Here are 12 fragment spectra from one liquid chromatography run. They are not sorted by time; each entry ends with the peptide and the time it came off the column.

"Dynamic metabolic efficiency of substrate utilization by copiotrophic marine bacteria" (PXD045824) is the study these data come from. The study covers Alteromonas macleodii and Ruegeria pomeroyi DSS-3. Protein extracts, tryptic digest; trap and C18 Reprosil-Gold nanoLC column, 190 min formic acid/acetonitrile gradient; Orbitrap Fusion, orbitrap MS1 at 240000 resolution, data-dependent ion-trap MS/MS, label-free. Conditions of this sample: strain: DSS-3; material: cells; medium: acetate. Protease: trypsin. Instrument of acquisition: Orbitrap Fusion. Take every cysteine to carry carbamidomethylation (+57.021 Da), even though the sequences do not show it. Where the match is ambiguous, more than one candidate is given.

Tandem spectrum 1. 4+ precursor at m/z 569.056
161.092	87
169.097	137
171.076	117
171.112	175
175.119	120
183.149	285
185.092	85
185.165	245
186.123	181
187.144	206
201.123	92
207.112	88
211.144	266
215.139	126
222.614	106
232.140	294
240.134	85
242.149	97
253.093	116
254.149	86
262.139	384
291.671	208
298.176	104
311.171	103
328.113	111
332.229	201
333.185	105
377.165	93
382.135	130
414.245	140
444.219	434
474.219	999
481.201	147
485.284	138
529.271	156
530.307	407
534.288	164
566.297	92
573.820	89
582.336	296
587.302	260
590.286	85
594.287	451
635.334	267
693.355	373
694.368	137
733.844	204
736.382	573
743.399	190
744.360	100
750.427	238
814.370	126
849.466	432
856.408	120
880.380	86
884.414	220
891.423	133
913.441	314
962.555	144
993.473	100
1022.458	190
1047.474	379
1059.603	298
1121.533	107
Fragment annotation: 332.229 y3 +GKK; 534.288 y5 +SD; 635.334 y6 +T; 736.382 y7 +T; 849.466 y8 +L; 962.555 y9 +L; 1059.603 y10 +P; 530.307 y10^2; 573.820 y11^2 +S; 594.287 b5; 693.355 b6 +V; 913.441 b8 +YG; 185.165 a2; 298.176 int SPL; 382.135 int DHE; 481.201 int DHEV
Plausible peptides: {"VIDHEVYGLTSPLLTTSDGKK": "99%"}
Probably co-isolated: AGISFGKDDMVIPDDK (3+), giving 242.149 b3; 262.139 y2; 377.165 y3; 474.219 y4; 587.302 y5; 891.423 b9; 1022.458 b10; 1121.533 b11
Eluted at 90.0 min

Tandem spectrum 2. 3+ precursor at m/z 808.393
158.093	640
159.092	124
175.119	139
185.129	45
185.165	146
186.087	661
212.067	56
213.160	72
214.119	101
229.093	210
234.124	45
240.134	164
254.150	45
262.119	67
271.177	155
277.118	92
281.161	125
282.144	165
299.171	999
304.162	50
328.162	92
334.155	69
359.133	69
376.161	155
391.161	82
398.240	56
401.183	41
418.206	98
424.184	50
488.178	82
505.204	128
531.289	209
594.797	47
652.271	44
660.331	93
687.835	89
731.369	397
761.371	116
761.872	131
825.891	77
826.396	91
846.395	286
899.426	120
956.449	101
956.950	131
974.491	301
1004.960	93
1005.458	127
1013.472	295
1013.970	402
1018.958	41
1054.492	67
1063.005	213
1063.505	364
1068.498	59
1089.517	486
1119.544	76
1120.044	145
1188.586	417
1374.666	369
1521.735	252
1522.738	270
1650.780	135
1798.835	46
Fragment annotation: 175.119 y1 +R; 304.162 y2 +E; 418.206 y3 +N; 531.289 y4 +L; 660.331 y5 +E; 731.369 y6 +A; 846.395 y7 +D; 974.491 y8 +K; 1089.517 y9 +D; 1188.586 y10 +V; 594.797 y10^2; 1374.666 y11 +W; 687.835 y11^2; 1521.735 y12 +F; 761.371 y12^2; 1650.780 y13 +E; 825.891 y13^2; 899.426 y14^2 +F; 956.449 y15^2 +N; 1013.472 y16^2 +N; 1063.005 y17^2 +V; 1119.544 y18^2 +L; 186.087 b2 +NA; 299.171 b3 +L; 398.240 b4 +V; 401.183 y3-NH3; 1004.960 y16-NH3^2; 1054.492 y17-NH3^2; 281.161 b3-H2O; 282.144 b3-NH3; 158.093 a2; 271.177 a3; 185.129 int AL; 185.165 int LV-CO; 213.160 int LV; 214.119 int VN; 229.093 int NN; 234.124 int NF-CO; 262.119 int NF; 277.118 int FE; 328.162 int VNN; 334.155 int FW; 376.161 int NNF; 391.161 int NFE; 424.184 int FEF; 505.204 int NNFE; 159.092 imm W; 761.872 y12^2 M+1; 826.396 y13^2 M+1; 956.950 y15^2 M+1; 1005.458 y16-NH3^2 M+1; 1013.970 y16^2 M+1; 1063.505 y17^2 M+1; 1120.044 y18^2 M+1; 1522.738 y12 M+1
Plausible peptides: {"NALVNNFEFWVDKDAELNER": "99%"}
Eluted at 126.1 min

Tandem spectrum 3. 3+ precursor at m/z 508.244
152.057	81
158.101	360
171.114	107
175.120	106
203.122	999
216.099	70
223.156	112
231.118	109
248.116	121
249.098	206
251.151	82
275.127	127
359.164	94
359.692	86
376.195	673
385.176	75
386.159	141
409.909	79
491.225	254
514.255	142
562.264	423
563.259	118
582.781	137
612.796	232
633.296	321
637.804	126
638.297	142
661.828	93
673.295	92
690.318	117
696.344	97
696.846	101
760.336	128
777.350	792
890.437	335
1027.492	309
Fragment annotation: 175.120 y1 +R; 376.195 y3 +SN; 491.225 y4 +D; 562.264 y5 +A; 690.318 y6 +Q; 777.350 y7 +S; 890.437 y8 +I; 1027.492 y9 +H; 514.255 y9^2; 582.781 y10^2 +H; 696.344 y12^2 +VQ; 231.118 b2 +MV; 633.296 b5 +QHH; 359.164 y3-NH3; 673.295 y6-NH3; 760.336 y7-NH3; 637.804 y11-H2O^2; 638.297 y11-NH3^2; 203.122 a2; 216.099 int SQ; 223.156 int HI-CO; 251.151 int HI; 275.127 int HH; 696.846 y12^2 M+1
Plausible peptides: {"MVQHHISQADSNR": "99%"}
Eluted at 29.4 min

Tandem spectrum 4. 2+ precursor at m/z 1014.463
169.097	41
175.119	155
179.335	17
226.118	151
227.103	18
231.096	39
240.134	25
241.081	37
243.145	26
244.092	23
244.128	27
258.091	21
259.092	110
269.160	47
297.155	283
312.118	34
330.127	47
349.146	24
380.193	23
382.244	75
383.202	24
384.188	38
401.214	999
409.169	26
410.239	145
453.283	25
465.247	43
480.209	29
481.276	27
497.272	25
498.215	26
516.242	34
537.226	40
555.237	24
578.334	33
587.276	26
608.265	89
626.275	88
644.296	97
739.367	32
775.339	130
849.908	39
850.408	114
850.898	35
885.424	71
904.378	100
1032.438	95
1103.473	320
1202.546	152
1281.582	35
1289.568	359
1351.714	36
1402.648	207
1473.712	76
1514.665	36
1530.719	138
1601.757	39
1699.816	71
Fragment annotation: 175.119 y1 +R; 401.214 y3 +PE; 516.242 y4 +D; 587.276 y5 +A; 644.296 y6 +G; 775.339 y7 +M; 904.378 y8 +E; 1032.438 y9 +Q; 1103.473 y10 +A; 1202.546 y11 +V; 1289.568 y12 +S; 1402.648 y13 +L; 1473.712 y14 +A; 1530.719 y15 +G; 1601.757 y16 +A; 849.908 y17^2 +P; 885.424 y18^2 +A; 259.092 b2 +EE; 330.127 b3 +A; 498.215 b5 +PA; 555.237 b6 +G; 626.275 b7 +A; 739.367 b8 +L; 383.202 y3-H2O; 384.188 y3-NH3; 241.081 b2-H2O; 312.118 b3-H2O; 409.169 b4-H2O; 480.209 b5-H2O; 537.226 b6-H2O; 608.265 b7-H2O; 231.096 a2; 169.097 int AP; 226.118 int PAG; 227.103 int PE; 240.134 int APA; 244.092 int GAD; 297.155 int APAG; 410.239 int PAGAL; 497.272 int PAGALS
Plausible peptides: {"EEAPAGALSVAQEMGADPER": "90%"}
Eluted at 93.5 min

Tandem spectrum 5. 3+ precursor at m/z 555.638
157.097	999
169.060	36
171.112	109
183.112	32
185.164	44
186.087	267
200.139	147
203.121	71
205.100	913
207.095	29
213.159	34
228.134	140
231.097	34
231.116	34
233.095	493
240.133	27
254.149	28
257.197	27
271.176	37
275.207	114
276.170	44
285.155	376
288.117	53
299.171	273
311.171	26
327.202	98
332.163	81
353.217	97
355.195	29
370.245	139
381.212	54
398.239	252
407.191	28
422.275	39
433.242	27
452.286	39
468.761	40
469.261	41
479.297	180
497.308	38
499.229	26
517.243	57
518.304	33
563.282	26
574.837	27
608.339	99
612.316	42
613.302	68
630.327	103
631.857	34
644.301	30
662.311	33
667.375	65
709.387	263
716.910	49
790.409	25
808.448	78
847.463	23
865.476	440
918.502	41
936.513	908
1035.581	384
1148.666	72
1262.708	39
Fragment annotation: 275.207 y2 +KK; 422.275 y3 +F; 479.297 y4 +G; 608.339 y5 +E; 709.387 y6 +T; 355.195 y6^2; 808.448 y7 +V; 865.476 y8 +G; 433.242 y8^2; 936.513 y9 +A; 468.761 y9^2; 1035.581 y10 +V; 1148.666 y11 +L; 574.837 y11^2; 1262.708 y12 +N; 631.857 y12^2; 667.375 y13^2 +A; 716.910 y14^2 +V; 233.095 b2 +TM; 332.163 b3 +V; 517.243 b5 +AN; 630.327 b6 +L; 257.197 y2-H2O; 847.463 y8-H2O; 918.502 y9-H2O; 499.229 b5-H2O; 612.316 b6-H2O; 613.302 b6-NH3; 205.100 a2; 157.097 int GV; 171.112 int VA; 185.164 int LV-CO; 186.087 int AN; 200.139 int NL-CO; 203.121 int MV-CO; 213.159 int LV; 228.134 int NL; 231.097 int TE; 231.116 int MV; 276.170 int FK; 285.155 int VAN; 288.117 int TEG; 299.171 int ANL; 327.202 int NLV; 398.239 int VANL; 469.261 y9^2 M+1
Plausible peptides: {"TMVANLVAGVTEGFKK": "99%"}
Eluted at 118.4 min

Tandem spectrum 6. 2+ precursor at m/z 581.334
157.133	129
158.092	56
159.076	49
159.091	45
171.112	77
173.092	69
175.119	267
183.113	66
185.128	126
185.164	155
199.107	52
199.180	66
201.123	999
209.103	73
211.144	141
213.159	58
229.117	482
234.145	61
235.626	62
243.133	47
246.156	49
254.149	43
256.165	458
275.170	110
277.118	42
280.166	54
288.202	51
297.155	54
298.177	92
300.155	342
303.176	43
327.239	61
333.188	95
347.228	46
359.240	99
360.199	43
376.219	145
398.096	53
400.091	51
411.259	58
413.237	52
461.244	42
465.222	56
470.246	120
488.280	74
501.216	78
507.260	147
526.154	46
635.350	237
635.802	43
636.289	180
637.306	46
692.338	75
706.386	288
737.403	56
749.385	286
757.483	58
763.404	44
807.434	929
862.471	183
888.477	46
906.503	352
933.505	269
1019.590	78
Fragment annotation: 175.119 y1 +R; 246.156 y2 +A; 359.240 y3 +L; 488.280 y4 +E; 635.350 y5 +F; 706.386 y6 +A; 807.434 y7 +T; 906.503 y8 +V; 1019.590 y9 +L; 256.165 b3 +AAL; 158.092 y1-NH3
Plausible peptides: {"AALVTAFELAR": "99%"}
Probably co-isolated: DIALLEMTGAK (2+), giving 229.117 b2; 275.170 y3; 300.155 b3; 376.219 y4; 413.237 b4; 507.260 y5; 749.385 y7; 862.471 y8; 933.505 y9
Eluted at 103.0 min

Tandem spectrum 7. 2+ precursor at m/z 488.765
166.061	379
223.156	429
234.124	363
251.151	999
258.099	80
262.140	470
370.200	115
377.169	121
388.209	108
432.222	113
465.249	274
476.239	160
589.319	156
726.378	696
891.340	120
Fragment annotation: 262.140 y2 +DK; 377.169 y3 +D; 476.239 y4 +V; 589.319 y5 +L; 726.378 y6 +H; 432.222 y7^2 +H; 251.151 b2 +LH; 388.209 b3 +H; 370.200 b3-H2O; 223.156 a2; 465.249 int HLVD
Plausible peptides: {"LHHLVDDK": "99%"}
Eluted at 30.2 min

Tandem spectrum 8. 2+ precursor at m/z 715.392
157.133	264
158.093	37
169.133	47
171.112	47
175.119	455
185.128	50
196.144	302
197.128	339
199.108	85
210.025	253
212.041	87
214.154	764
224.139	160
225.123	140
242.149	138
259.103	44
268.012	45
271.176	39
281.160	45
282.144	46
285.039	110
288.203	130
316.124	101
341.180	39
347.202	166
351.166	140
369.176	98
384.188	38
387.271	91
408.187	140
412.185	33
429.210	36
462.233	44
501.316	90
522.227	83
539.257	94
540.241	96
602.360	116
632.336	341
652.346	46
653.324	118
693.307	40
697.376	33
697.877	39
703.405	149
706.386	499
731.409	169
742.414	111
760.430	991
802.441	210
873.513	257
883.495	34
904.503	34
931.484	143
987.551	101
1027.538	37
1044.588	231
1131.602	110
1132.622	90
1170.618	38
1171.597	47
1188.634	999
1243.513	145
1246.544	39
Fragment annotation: 175.119 y1 +R; 288.203 y2 +L; 387.271 y3 +V; 501.316 y4 +N; 602.360 y5 +T; 703.405 y6 +T; 760.430 y7 +G; 873.513 y8 +I; 987.551 y9 +N; 1044.588 y10 +G; 1131.602 y11 +S; 1188.634 y12 +G; 242.149 b2 +QI; 158.093 y1-NH3; 742.414 y7-H2O; 1170.618 y12-H2O; 1171.597 y12-NH3; 224.139 b2-H2O; 225.123 b2-NH3; 281.160 b3-H2O; 282.144 b3-NH3; 369.176 b4-NH3; 539.257 b6-H2O; 540.241 b6-NH3; 652.346 b7-H2O; 653.324 b7-NH3; 214.154 a2; 271.176 a3; 706.386 prec-H2O^2; 171.112 int IG; 259.103 int SGN; 316.124 int GSGN
Plausible peptides: {"QIGSGNIGTTNVLR": "99%"}
Eluted at 73.1 min

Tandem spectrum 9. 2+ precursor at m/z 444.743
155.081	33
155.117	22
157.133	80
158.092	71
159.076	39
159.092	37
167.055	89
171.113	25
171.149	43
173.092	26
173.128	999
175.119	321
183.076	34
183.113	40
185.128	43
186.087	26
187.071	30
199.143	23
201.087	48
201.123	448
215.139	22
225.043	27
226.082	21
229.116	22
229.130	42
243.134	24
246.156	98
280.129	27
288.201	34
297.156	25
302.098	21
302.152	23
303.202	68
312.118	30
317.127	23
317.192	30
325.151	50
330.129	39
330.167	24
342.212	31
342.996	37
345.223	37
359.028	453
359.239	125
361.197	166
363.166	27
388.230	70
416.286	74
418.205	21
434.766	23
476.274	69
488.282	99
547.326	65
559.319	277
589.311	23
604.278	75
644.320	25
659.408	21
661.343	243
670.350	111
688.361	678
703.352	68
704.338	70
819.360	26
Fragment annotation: 175.119 y1 +R; 246.156 y2 +A; 359.239 y3 +L; 488.282 y4 +E; 559.319 y5 +A; 688.361 y6 +E; 201.123 b2 +SI; 330.167 b3 +E; 158.092 y1-NH3; 229.130 y2-NH3; 342.212 y3-NH3; 670.350 y6-H2O; 183.113 b2-H2O; 173.128 a2; 157.133 int LA-CO; 173.092 int EA-CO; 183.076 int EA-H2O; 185.128 int LA; 201.087 int EA; 215.139 int IE-CO; 243.134 int IE; 312.118 int EAE-H2O; 330.129 int EAE
Plausible peptides: {"SIEAELAR": "99%"}
Eluted at 63.2 min

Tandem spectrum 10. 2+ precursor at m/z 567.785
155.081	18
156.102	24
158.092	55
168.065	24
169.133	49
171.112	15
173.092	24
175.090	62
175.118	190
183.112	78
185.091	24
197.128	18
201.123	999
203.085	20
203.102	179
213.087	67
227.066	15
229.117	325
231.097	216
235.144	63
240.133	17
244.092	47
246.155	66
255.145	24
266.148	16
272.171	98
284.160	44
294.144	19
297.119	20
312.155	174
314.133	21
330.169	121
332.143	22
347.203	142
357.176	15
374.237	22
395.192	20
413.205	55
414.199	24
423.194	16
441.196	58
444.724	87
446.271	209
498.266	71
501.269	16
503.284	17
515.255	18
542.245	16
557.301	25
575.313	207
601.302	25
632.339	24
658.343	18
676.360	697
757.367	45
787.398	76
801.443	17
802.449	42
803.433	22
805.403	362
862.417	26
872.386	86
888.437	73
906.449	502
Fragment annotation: 175.118 y1 +R; 246.155 y2 +A; 347.203 y3 +T; 446.271 y4 +V; 575.313 y5 +E; 676.360 y6 +T; 805.403 y7 +E; 906.449 y8 +T; 229.117 b2 +DL; 330.169 b3 +T; 158.092 y1-NH3; 557.301 y5-H2O; 658.343 y6-H2O; 787.398 y7-H2O; 888.437 y8-H2O; 444.724 y8-H2O^2; 501.269 y9-H2O^2; 312.155 b3-H2O; 441.196 b4-H2O; 542.245 b5-H2O; 201.123 a2; 155.081 int TA-H2O; 173.092 int TA; 203.102 int TE-CO; 213.087 int TE-H2O; 231.097 int TE; 314.133 int TET-H2O; 332.143 int TET
Plausible peptides: {"DLTETEVTAR": "99%"}
Probably co-isolated: MAQGQIENLK (2+), giving 203.085 b2; 374.237 y3; 503.284 y4; 801.443 y7; 872.386 b8
Eluted at 56.0 min

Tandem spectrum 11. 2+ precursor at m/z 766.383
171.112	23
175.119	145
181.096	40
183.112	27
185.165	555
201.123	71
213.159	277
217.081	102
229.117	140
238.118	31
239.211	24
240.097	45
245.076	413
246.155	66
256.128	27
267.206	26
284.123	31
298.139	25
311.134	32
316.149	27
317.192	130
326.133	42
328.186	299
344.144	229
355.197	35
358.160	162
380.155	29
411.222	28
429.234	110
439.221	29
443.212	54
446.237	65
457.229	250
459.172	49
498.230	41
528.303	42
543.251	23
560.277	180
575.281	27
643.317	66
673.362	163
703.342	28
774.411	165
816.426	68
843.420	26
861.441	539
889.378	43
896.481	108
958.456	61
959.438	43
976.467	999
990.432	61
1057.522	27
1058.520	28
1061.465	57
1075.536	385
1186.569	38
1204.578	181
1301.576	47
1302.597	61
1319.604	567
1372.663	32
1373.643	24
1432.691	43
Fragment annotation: 175.119 y1 +R; 246.155 y2 +A; 317.192 y3 +A; 446.237 y4 +E; 560.277 y5 +N; 673.362 y6 +L; 774.411 y7 +T; 861.441 y8 +S; 976.467 y9 +D; 1075.536 y10 +V; 1204.578 y11 +E; 1319.604 y12 +D; 1432.691 y13 +L; 213.159 b2 +VL; 328.186 b3 +D; 457.229 b4 +E; 543.251 y5-NH3; 958.456 y9-H2O; 959.438 y9-NH3; 1057.522 y10-H2O; 1186.569 y11-H2O; 439.221 b4-H2O; 185.165 a2; 429.234 a4; 201.123 int LD-CO; 217.081 int DE-CO; 229.117 int LD; 245.076 int DE; 326.133 int DEV-H2O; 344.144 int DEV; 358.160 int LDE; 459.172 int DEVD; 1058.520 y10-H2O M+1
Plausible peptides: {"VLDEVDSTLNEAAR": "99%"}
Eluted at 81.2 min

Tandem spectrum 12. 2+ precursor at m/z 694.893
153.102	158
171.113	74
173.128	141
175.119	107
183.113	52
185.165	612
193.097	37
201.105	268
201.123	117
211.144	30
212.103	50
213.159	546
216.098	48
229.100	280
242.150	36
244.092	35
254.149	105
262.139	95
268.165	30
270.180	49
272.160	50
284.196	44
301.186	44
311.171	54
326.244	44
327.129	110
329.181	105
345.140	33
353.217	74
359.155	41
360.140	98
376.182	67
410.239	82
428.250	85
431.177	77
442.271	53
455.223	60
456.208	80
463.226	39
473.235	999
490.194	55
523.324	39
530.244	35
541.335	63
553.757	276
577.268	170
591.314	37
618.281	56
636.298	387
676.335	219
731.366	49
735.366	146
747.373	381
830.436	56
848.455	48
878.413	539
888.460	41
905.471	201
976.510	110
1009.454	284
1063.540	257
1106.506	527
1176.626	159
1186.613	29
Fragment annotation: 262.139 y2 +DK; 376.182 y3 +N; 473.235 y4 +P; 636.298 y5 +Y; 735.366 y6 +V; 848.455 y7 +L; 905.471 y8 +G; 976.510 y9 +A; 1063.540 y10 +S; 1176.626 y11 +I; 213.159 b2 +LV; 326.244 b3 +I; 541.335 b6 +SAG; 359.155 y3-NH3; 455.223 y4-H2O; 456.208 y4-NH3; 618.281 y5-H2O; 830.436 y7-H2O; 523.324 b6-H2O; 185.165 a2; 173.128 int IS-CO; 183.113 int IS-H2O; 201.123 int IS; 212.103 int PN; 216.098 int SAG; 242.150 int AGL; 254.149 int ISA-H2O; 270.180 int GLV; 272.160 int ISA; 327.129 int PND; 329.181 int ISAG; 490.194 int YPND
Plausible peptides: {"LVISAGLVYPNDK": "99%"}
Probably co-isolated: LGLPMMAVNNSSR (2+), giving 171.113 b2; 175.119 y1; 284.196 b3; 463.226 y4; 577.268 y5; 676.335 y6; 747.373 y7; 878.413 y8; 1009.454 y9; 1106.506 y10
Eluted at 93.0 min